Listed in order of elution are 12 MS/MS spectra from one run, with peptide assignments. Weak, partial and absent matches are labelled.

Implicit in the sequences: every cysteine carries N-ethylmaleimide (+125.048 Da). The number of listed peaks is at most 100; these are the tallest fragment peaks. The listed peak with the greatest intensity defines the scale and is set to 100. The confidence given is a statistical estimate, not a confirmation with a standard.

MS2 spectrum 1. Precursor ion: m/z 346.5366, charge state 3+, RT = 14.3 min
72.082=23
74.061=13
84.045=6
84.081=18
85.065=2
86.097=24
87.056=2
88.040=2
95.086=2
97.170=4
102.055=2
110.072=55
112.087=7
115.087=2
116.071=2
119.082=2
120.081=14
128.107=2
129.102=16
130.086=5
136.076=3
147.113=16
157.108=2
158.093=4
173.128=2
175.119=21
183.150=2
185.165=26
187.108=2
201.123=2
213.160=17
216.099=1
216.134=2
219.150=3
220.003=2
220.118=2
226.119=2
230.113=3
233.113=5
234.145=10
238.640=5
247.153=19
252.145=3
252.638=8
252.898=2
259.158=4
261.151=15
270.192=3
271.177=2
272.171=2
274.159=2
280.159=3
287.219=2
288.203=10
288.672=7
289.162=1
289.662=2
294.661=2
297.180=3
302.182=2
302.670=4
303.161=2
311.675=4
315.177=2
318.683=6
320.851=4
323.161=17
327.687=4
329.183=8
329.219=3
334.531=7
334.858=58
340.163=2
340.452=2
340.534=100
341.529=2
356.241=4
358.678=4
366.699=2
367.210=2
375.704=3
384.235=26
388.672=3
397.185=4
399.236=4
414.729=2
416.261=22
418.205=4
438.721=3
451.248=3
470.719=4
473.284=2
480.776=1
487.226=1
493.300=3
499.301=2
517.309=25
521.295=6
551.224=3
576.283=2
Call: RVQHTIQR
Match probability: 30%
Other candidates: RVHQTIQR, probability 25%; RVHQTQIR, probability 15%
Observed mass: 1036.588 Da
Assigned peaks (top candidate):
y1: 175.119
y3: 416.261
y4: 517.309
y4^2: 259.158
y5^2: 327.687
b3: 384.235
b4: 521.295
b4^2: 261.151
b5^2: 311.675
y1-H2O: 157.108
y1-NH3: 158.093
y3-NH3: 399.236
y4-H2O: 499.301
y5-H2O^2: 318.683
b2-NH3^2: 120.081
b3-NH3: 367.210
b4-H2O^2: 252.145
b4-NH3^2: 252.638
b5-H2O^2: 302.670
b5-NH3^2: 303.161
a3: 356.241
a4: 493.300
precursor-H2O^3: 340.534
immonium V: 72.082
immonium T: 74.061
immonium Q-NH3: 84.045
immonium L/I: 86.097
immonium H: 110.072
immonium R-NH3: 112.087

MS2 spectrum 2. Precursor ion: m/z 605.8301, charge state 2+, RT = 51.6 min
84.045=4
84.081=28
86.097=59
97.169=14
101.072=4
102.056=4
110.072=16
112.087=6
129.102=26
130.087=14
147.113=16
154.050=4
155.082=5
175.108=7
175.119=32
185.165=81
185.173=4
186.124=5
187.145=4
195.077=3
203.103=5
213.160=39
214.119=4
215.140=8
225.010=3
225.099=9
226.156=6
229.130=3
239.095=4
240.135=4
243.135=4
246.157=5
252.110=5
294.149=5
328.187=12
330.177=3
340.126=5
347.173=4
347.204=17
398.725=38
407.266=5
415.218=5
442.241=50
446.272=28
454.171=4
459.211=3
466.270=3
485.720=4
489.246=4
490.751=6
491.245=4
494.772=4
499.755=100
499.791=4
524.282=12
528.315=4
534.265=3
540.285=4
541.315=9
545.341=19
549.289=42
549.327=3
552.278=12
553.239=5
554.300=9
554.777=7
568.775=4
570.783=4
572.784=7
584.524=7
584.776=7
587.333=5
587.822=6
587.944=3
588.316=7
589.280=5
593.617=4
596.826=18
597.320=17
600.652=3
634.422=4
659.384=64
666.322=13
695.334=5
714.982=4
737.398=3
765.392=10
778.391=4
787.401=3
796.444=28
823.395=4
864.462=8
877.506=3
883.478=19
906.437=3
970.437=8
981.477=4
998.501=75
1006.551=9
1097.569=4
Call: LVDSHNVVTAR
Match probability: 99%
Explained intensity: 72%
Cleavages seen: 10 of 10
Observed mass: 1209.646 Da
Assigned peaks:
y1: 175.119
y2: 246.157
y3: 347.204
y4: 446.272
y5: 545.341
y6: 659.384
y7: 796.444
y7^2: 398.725
y8: 883.478
y8^2: 442.241
y9: 998.501
y9^2: 499.755
y10: 1097.569
y10^2: 549.289
b2: 213.160
b3: 328.187
b4: 415.218
b5: 552.278
b6: 666.322
b7: 765.392
b8: 864.462
y2-NH3: 229.130
y3-NH3: 330.177
y5-NH3: 528.315
y9-NH3: 981.477
y9-H2O^2: 490.751
y9-NH3^2: 491.245
y10-H2O^2: 540.285
b5-H2O: 534.265
a2: 185.165
a5: 524.282
a7: 737.398
precursor-H2O^2: 596.826
precursor-NH3^2: 597.320
int. NV-CO: 186.124
int. NV: 214.119
int. SH: 225.099
int. HN: 252.110
int. DSH: 340.126
int. DSHN: 454.171
immonium L/I: 86.097
immonium H: 110.072
immonium R-NH3: 112.087
Probable second peptide in the scan: IEM(+15.99)QNDTAFK, 2+, precursor 606.78. Ions: y1 147.113, b2 243.135, y4 466.270, y6 695.334, y7 823.395, y8 970.437

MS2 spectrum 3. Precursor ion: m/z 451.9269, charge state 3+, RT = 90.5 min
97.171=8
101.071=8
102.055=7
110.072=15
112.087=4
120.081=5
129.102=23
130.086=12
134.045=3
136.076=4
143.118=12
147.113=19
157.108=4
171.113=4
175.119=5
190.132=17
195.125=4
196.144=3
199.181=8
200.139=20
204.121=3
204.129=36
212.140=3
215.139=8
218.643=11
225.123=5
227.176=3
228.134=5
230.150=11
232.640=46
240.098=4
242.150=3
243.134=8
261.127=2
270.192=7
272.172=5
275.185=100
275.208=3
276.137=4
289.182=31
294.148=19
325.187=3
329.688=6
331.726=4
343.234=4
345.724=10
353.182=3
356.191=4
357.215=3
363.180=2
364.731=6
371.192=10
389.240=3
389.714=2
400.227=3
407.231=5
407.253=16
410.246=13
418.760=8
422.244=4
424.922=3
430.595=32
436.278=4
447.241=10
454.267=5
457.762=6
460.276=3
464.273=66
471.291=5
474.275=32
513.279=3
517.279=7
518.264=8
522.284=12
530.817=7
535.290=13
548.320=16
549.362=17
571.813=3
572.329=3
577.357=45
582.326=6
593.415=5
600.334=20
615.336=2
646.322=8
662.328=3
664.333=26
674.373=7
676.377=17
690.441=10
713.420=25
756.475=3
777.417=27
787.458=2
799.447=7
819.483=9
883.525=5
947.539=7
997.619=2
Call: RIHGILEQIM(+15.99)K
Match probability: 99%
Explained intensity: 67%
Cleavages seen: 9 of 10
From protein: Secretory 24CD, isoform C (Sec24CD, M9PC99)
Observed mass: 1352.759 Da
Assigned peaks:
y1: 147.113
y2: 294.148
y3: 407.231
y3^2: 204.121
y4: 535.290
y5: 664.333
y6: 777.417
b2: 270.192
b3: 407.253
b3^2: 204.129
b4: 464.273
b4^2: 232.640
b5: 577.357
b5^2: 289.182
b6: 690.441
b6^2: 345.724
b7: 819.483
b7^2: 410.246
b8: 947.539
b8^2: 474.275
b9^2: 530.817
y1-H2O: 129.102
y1-NH3: 130.086
y2-CH4SO: 230.150
y2-H2O: 276.137
y3-CH4SO: 343.234
y4-CH4SO: 471.291
y4-H2O: 517.279
y4-NH3: 518.264
y5-CH4SO: 600.334
y5-H2O: 646.322
y6-CH4SO: 713.420
y8-CH4SO: 883.525
b3-H2O: 389.240
b3-H2O^2: 195.125
a4: 436.278
a5: 549.362
precursor-CH4SO^3: 430.595
int. GI-CO: 143.118
int. GI: 171.113
int. IL-CO: 199.181
int. LE-CO: 215.139
int. LE-H2O: 225.123
int. IL: 227.176
int. QI: 242.150
int. LE: 243.134
int. IM(+15.99): 261.127
int. LEQ-H2O: 353.182
int. LEQ: 371.192
immonium Q: 101.071
immonium E: 102.055
immonium H: 110.072
immonium R-NH3: 112.087

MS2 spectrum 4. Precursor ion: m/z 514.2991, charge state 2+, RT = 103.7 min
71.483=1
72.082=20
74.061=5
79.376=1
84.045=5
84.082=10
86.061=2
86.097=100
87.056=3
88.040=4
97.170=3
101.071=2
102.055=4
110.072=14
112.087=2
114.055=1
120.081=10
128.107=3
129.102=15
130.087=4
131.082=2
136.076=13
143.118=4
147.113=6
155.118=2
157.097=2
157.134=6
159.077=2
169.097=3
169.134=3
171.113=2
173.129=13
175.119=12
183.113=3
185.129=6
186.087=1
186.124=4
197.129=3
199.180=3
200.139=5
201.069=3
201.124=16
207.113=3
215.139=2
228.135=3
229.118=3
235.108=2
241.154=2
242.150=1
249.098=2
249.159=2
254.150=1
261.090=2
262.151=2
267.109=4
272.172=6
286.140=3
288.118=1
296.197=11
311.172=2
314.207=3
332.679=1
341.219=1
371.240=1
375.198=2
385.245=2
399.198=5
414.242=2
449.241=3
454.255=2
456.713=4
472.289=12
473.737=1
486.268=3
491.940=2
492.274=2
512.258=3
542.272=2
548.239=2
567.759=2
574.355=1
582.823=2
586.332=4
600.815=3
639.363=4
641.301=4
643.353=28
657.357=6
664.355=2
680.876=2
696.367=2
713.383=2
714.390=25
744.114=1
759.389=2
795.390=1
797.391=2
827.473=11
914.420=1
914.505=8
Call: LSLAGNPISR
Match probability: 99%
Explained intensity: 50%
Cleavages seen: 8 of 9
Observed mass: 1026.584 Da
Assigned peaks:
y1: 175.119
y2: 262.151
y4: 472.289
y5: 586.332
y6: 643.353
y7: 714.390
y8: 827.473
y8^2: 414.242
y9: 914.505
b2: 201.124
b3: 314.207
b4: 385.245
y9-NH3^2: 449.241
b2-H2O: 183.113
b3-H2O: 296.197
a2: 173.129
int. LA-CO: 157.134
int. LA: 185.129
int. LAG: 242.150
immonium L/I: 86.097
immonium N: 87.056
immonium R-NH3: 112.087

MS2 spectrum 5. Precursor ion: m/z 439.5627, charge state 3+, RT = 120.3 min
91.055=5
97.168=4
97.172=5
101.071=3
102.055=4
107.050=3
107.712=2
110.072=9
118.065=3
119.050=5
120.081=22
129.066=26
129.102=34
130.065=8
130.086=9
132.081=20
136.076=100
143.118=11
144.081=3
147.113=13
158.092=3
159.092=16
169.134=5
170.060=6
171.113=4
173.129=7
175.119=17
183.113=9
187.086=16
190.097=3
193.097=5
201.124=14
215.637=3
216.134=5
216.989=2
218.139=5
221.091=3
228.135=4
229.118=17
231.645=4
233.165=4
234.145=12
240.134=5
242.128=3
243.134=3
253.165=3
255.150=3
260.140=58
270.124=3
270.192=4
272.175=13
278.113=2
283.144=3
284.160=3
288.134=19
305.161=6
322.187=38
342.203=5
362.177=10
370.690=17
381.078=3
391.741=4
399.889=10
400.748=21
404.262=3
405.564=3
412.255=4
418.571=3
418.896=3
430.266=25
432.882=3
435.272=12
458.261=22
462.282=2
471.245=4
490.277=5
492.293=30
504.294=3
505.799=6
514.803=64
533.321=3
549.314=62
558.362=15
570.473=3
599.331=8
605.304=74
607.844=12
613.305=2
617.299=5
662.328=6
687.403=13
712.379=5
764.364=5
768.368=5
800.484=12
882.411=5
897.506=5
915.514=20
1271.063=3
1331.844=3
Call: LRGYDYGGIFR
Match probability: 99%
Explained intensity: 35%
Cleavages seen: 8 of 10
Observed mass: 1315.666 Da
Assigned peaks:
y1: 175.119
y2: 322.187
y3: 435.272
y3^2: 218.139
y4: 492.293
y5: 549.314
y6: 712.379
b2: 270.192
b4: 490.277
b5: 605.304
b6: 768.368
b8: 882.411
y1-NH3: 158.092
y2-NH3: 305.161
b2-NH3: 253.165
a4: 462.282
int. GGI: 228.135
int. YGG: 278.113
immonium F: 120.081
immonium Y: 136.076
Probable second peptide in the scan: TWLDLEKPVSK, 3+, precursor 439.25. Ions: y1 147.113, y2 234.145, b2 288.134, y4 430.266, y5 558.362, y6 687.403, y7 800.484, y8 915.514

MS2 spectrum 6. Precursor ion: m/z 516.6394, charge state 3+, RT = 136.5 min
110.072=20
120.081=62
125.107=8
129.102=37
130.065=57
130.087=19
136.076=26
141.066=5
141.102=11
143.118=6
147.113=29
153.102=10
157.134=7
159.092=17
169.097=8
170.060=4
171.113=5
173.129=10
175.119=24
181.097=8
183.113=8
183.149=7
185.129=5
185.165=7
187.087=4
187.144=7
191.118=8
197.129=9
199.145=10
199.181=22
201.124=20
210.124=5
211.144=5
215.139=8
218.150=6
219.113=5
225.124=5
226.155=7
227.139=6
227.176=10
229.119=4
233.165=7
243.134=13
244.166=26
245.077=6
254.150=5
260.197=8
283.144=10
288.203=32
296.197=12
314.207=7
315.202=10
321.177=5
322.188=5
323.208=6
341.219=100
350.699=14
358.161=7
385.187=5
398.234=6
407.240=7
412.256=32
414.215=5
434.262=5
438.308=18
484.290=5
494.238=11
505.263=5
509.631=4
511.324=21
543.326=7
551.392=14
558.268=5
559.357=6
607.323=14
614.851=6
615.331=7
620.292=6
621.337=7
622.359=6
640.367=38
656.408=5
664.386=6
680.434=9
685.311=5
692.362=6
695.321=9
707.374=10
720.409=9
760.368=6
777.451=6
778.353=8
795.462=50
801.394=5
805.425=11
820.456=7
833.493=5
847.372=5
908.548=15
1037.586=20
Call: KPLVIEDIEVAPPK
Match probability: 99%
Explained intensity: 39%
Cleavages seen: 11 of 13
From protein: Alcohol dehydrogenase class-3 (Fdh, P46415)
Observed mass: 1546.896 Da
Assigned peaks:
y1: 147.113
y2: 244.166
y3: 341.219
y3^2: 171.113
y4: 412.256
y5: 511.324
y6: 640.367
b2: 226.155
b4: 438.308
b5: 551.392
b6: 680.434
b7: 795.462
b7^2: 398.234
b8: 908.548
b9: 1037.586
y1-H2O: 129.102
y1-NH3: 130.087
y2-NH3: 227.139
y3-H2O: 323.208
y6-H2O: 622.359
b4-NH3^2: 211.144
b7-H2O: 777.451
int. IED: 358.161

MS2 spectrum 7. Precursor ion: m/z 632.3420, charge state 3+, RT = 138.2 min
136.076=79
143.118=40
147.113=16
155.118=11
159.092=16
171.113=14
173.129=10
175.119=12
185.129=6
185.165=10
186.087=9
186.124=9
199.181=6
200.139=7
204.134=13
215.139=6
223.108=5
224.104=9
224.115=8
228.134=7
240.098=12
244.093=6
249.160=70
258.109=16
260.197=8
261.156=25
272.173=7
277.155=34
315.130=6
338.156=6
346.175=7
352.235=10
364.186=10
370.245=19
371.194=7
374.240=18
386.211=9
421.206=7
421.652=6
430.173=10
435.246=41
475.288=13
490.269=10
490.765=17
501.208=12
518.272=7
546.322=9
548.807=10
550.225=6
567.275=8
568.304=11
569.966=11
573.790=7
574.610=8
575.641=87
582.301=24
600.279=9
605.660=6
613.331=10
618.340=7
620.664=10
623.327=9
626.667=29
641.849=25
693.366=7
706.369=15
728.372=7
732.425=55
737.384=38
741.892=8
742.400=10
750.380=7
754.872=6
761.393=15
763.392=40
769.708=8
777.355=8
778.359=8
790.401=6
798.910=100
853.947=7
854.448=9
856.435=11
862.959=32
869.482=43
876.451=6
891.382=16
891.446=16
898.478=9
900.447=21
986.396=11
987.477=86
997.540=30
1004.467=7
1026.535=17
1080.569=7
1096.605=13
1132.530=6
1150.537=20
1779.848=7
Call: GLKANEWVQHVSATLGGK
Match probability: 99%
Explained intensity: 55%
Cleavages seen: 15 of 17
From protein: Alanine--tRNA ligase, cytoplasmic (AlaRS, Q9VLM8)
Observed mass: 1894.004 Da
Assigned peaks:
y1: 147.113
y2: 204.134
y3: 261.156
y4: 374.240
y5: 475.288
y6: 546.322
y8: 732.425
y9: 869.482
y9^2: 435.246
y10: 997.540
y11: 1096.605
y11^2: 548.807
y12^2: 641.849
y13^2: 706.369
y14^2: 763.392
y15^2: 798.910
y16^2: 862.959
y16^3: 575.641
b2: 171.113
b4: 370.245
b6: 613.331
b8: 898.478
b9: 1026.535
b10^2: 582.301
b14^2: 761.393
y2-H2O: 186.124
y10-H2O^2: 490.269
y10-NH3^2: 490.765
y14-NH3^2: 754.872
y15-NH3^2: 790.401
y16-H2O^2: 853.947
y16-NH3^2: 854.448
b4-H2O: 352.235
b10-NH3^2: 573.790
b11-NH3^2: 623.327
a2: 143.118
precursor-NH3^3: 626.667
int. AN: 186.087
int. KA: 200.139
int. TL: 215.139
int. VQ: 228.134
int. NE: 244.093
int. ANE: 315.130
int. NEW: 430.173
int. ANEW: 501.208
immonium W: 159.092

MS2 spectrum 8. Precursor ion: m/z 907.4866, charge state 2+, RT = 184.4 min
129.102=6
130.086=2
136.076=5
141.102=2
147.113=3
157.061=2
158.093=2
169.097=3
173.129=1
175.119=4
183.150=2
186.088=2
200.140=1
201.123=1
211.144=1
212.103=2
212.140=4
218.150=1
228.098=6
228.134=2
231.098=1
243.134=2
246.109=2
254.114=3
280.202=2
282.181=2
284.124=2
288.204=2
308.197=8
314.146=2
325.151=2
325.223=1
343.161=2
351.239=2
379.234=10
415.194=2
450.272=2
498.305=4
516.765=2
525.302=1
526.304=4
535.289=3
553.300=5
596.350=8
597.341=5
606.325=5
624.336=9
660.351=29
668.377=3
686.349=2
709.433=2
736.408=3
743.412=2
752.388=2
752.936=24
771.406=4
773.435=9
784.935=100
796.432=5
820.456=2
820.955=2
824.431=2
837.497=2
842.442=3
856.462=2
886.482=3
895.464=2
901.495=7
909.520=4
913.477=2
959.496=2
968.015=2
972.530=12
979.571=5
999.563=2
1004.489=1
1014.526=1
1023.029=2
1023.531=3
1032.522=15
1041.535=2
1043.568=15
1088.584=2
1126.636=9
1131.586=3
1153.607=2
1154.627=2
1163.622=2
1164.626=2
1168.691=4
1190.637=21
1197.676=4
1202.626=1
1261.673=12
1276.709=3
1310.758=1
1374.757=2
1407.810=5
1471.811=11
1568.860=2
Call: SSAPPLAFAAQLPAGM(+15.99)LR
Match probability: 99%
Explained intensity: 76%
Cleavages seen: 13 of 17
From protein: Mitogen-activated protein kinase kinase kinase 4 (Mekk1, Q95YH7)
Observed mass: 1812.959 Da
Assigned peaks:
y1: 175.119
y2: 288.204
y6: 660.351
y7: 773.435
y8: 901.495
y9: 972.530
y10: 1043.568
y11: 1190.637
y12: 1261.673
y13: 1374.757
y14: 1471.811
y14^2: 736.408
y15: 1568.860
y15^2: 784.935
y16^2: 820.456
b3: 246.109
b4: 343.161
b6: 553.300
b7: 624.336
b8: 771.406
b9: 842.442
b10: 913.477
b11: 1041.535
b12: 1154.627
y1-NH3: 158.093
y6-CH4SO: 596.350
y7-CH4SO: 709.433
y8-CH4SO: 837.497
y10-CH4SO: 979.571
y11-CH4SO: 1126.636
y12-CH4SO: 1197.676
y13-CH4SO: 1310.758
y14-CH4SO: 1407.810
y15-CH4SO^2: 752.936
b2-H2O: 157.061
b3-H2O: 228.098
b4-H2O: 325.151
b6-H2O: 535.289
b7-H2O: 606.325
b9-H2O: 824.431
b10-H2O: 895.464
b11-H2O: 1023.531
a6: 525.302
a8: 743.412
int. AP-CO: 141.102
int. AP: 169.097
int. PL-CO: 183.150
int. PL: 211.144
int. PLA: 282.181
int. PPL: 308.197
int. APPL: 379.234
int. PPLAF: 526.304
int. PPLAFA: 597.341
y16^2 iso1: 820.955

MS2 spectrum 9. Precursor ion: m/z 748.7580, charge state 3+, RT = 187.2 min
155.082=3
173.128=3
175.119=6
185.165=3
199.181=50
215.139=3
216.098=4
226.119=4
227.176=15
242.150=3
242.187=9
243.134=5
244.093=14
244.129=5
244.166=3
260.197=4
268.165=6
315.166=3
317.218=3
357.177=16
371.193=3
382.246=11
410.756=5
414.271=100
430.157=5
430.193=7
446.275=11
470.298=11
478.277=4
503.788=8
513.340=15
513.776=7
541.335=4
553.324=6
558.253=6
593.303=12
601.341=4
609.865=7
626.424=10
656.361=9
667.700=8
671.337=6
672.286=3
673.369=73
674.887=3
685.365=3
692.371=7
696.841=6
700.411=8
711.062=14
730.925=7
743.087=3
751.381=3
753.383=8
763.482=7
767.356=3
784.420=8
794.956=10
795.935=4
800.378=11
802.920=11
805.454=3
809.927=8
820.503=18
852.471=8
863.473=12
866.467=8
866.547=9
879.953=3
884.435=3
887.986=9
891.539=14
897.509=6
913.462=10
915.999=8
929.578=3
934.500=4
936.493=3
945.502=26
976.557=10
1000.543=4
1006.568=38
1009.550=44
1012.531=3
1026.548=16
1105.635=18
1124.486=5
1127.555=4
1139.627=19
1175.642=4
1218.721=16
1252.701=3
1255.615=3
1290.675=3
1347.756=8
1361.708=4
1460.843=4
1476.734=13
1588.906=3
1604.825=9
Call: IIKDADGALELVDAGHLVPGLK
Match probability: 99%
Explained intensity: 75%
Cleavages seen: 19 of 21
From protein: tRNA (cytosine(34)-C(5))-methyltransferase (Nsun2, Q9W4M9)
Observed mass: 2243.252 Da
Assigned peaks:
y2: 260.197
y3: 317.218
y4: 414.271
y5: 513.340
y6: 626.424
y7: 763.482
y7^2: 382.246
y8: 820.503
y8^2: 410.756
y9: 891.539
y9^2: 446.275
y10: 1006.568
y10^2: 503.788
y11: 1105.635
y11^2: 553.324
y12: 1218.721
y12^2: 609.865
y13: 1347.756
y14: 1460.843
y14^2: 730.925
y16: 1588.906
y16^2: 794.956
y17^2: 852.471
y18^2: 887.986
y19^2: 945.502
y20^2: 1009.550
y20^3: 673.369
y21^3: 711.062
b2: 227.176
b4: 470.298
b5: 541.335
b6: 656.361
b8: 784.420
b9: 897.509
b10: 1026.548
b10^2: 513.776
b11: 1139.627
b16^2: 809.927
b17^2: 866.467
b18^2: 915.999
y2-H2O: 242.187
y19-H2O^2: 936.493
y20-H2O^2: 1000.543
a2: 199.181
precursor-NH3^3: 743.087
int. PG: 155.082
int. LE-CO: 215.139
int. GAL: 242.150
int. LE: 243.134
int. ADG: 244.093
int. KD: 244.129
int. PGL: 268.165
int. KDA: 315.166
int. DGAL: 357.177
int. GALE: 371.193
int. KDAD: 430.193

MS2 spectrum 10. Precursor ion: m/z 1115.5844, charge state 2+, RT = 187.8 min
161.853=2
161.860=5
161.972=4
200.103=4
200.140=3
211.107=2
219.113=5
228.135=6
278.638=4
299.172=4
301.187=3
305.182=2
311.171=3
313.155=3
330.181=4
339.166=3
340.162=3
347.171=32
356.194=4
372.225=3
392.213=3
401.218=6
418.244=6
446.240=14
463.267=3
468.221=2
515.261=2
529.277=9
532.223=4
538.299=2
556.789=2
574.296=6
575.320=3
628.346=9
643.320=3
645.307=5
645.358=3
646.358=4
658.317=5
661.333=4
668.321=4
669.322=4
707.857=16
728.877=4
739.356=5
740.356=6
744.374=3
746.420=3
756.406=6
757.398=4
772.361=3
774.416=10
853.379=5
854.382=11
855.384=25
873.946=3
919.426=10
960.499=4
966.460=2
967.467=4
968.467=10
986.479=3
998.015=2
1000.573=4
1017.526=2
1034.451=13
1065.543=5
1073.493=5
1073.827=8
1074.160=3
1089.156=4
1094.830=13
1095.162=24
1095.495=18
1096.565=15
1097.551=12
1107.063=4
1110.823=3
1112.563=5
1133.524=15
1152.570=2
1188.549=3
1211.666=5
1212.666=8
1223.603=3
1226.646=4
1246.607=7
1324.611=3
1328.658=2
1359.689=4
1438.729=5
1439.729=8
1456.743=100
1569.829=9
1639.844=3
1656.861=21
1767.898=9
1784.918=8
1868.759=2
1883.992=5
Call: FAQVQSLPLIVDFNHESASK
Match probability: 90%
Explained intensity: 49%
Cleavages seen: 15 of 19
From protein: Protein disulfide-isomerase (Pdi, P54399)
Observed mass: 2229.154 Da
Assigned peaks:
y3: 305.182
y4: 392.213
y6: 658.317
y7: 772.361
y8: 919.426
y9: 1034.451
y10: 1133.524
y11: 1246.607
y12: 1359.689
y13: 1456.743
y13^2: 728.877
y14: 1569.829
y15: 1656.861
y16: 1784.918
y17: 1883.992
b2: 219.113
b3: 347.171
b4: 446.240
b5: 574.296
b6: 661.333
b7: 774.416
y13-H2O: 1438.729
y13-NH3: 1439.729
y15-NH3: 1639.844
y16-NH3: 1767.898
y18-NH3^2: 998.015
b6-H2O: 643.320
b7-H2O: 756.406
a4: 418.244
a7: 746.420
precursor-NH3^2: 1107.063
int. AQ: 200.103
int. QV-CO: 200.140
int. QV: 228.135
int. AQV: 299.172
int. QVQ: 356.194

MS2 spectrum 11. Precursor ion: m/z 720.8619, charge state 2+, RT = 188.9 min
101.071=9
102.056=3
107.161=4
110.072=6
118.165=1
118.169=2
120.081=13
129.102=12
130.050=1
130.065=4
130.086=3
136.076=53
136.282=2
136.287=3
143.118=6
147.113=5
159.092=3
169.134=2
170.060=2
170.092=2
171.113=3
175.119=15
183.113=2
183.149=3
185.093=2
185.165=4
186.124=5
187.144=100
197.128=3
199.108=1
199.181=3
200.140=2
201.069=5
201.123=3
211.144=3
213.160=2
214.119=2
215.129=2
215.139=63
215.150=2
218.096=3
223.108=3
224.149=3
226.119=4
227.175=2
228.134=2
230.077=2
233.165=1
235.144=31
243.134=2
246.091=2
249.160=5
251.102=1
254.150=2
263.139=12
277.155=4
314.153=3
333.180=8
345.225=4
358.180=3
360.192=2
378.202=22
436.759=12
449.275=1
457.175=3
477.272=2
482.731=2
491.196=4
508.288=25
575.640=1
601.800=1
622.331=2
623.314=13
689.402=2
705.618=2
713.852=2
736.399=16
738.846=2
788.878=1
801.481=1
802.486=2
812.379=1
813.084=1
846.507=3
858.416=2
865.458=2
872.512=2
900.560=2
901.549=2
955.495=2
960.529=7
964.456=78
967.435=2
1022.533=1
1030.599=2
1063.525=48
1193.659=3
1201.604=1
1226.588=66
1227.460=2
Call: TLYVCLDYGLR
Match probability: 99%
Explained intensity: 72%
Cleavages seen: 8 of 10
Observed mass: 1439.709 Da
Assigned peaks:
y1: 175.119
y3: 345.225
y4: 508.288
y5: 623.314
y6: 736.399
y7: 964.456
y7^2: 482.731
y8: 1063.525
y9: 1226.588
b2: 215.139
b3: 378.202
b4: 477.272
b2-H2O: 197.128
b3-H2O: 360.192
a2: 187.144
a4: 449.275
int. GL-CO: 143.118
int. GL: 171.113
int. YV-CO: 235.144
int. LY-CO: 249.160
int. YV: 263.139
int. LY: 277.155
int. CLD: 457.175
int. YVC: 491.196
immonium Y: 136.076

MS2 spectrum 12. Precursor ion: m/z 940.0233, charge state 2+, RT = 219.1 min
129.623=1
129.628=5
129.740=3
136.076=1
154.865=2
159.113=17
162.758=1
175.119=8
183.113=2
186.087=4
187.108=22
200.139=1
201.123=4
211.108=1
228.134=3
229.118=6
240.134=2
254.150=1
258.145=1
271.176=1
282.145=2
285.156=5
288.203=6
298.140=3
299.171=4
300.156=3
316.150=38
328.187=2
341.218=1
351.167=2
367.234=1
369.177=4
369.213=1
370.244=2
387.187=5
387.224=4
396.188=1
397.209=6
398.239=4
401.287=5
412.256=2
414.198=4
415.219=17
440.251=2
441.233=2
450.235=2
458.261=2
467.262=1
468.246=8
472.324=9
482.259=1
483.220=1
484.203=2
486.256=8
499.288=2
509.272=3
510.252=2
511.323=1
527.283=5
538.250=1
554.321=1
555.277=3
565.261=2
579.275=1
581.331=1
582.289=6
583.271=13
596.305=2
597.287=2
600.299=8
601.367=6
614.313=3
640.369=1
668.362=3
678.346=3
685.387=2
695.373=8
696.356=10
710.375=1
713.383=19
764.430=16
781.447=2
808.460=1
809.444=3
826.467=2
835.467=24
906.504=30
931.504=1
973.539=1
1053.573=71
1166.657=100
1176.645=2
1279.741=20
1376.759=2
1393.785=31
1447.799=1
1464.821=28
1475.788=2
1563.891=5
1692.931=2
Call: SVEVANIIFAAYEAIIR
Match probability: 99%
Explained intensity: 87%
Cleavages seen: 15 of 16
From protein: AP complex subunit beta (AP-1-2beta, Q24253)
Observed mass: 1878.032 Da
Assigned peaks:
y1: 175.119
y2: 288.203
y3: 401.287
y4: 472.324
y5: 601.367
y6: 764.430
y7: 835.467
y8: 906.504
y9: 1053.573
y10: 1166.657
y11: 1279.741
y11^2: 640.369
y12: 1393.785
y13: 1464.821
y14: 1563.891
y15: 1692.931
b2: 187.108
b3: 316.150
b4: 415.219
b5: 486.256
b6: 600.299
b7: 713.383
b8: 826.467
b9: 973.539
y2-NH3: 271.176
y12-NH3: 1376.759
y13-NH3: 1447.799
b3-H2O: 298.140
b4-H2O: 397.209
b5-H2O: 468.246
b6-H2O: 582.289
b6-NH3: 583.271
b7-H2O: 695.373
b7-NH3: 696.356
b8-H2O: 808.460
b8-NH3: 809.444
a2: 159.113
a4: 387.224
a5: 458.261
a7: 685.387
precursor-NH3^2: 931.504
int. AN: 186.087
int. NI-CO: 200.139
int. VE-CO: 201.123
int. VE-H2O: 211.108
int. NI: 228.134
int. VE: 229.118
int. EVA-H2O: 282.145
int. VAN: 285.156
int. ANI: 299.171
int. EVA: 300.156
int. VEV: 328.187
int. NII: 341.218
int. VANI: 398.239
int. ANII: 412.256
int. EVAN: 414.198
immonium Y: 136.076

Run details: The specimen is from Drosophila melanogaster. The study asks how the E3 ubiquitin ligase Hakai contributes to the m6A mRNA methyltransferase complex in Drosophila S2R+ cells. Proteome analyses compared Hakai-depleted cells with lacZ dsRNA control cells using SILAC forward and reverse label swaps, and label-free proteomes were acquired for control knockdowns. Sample details: strain: S2R+; material: cells; genotype: control knockdown (lacZ dsRNA). For digestion, trypsin was used. Run on Q Exactive Plus, fragmented with HCD.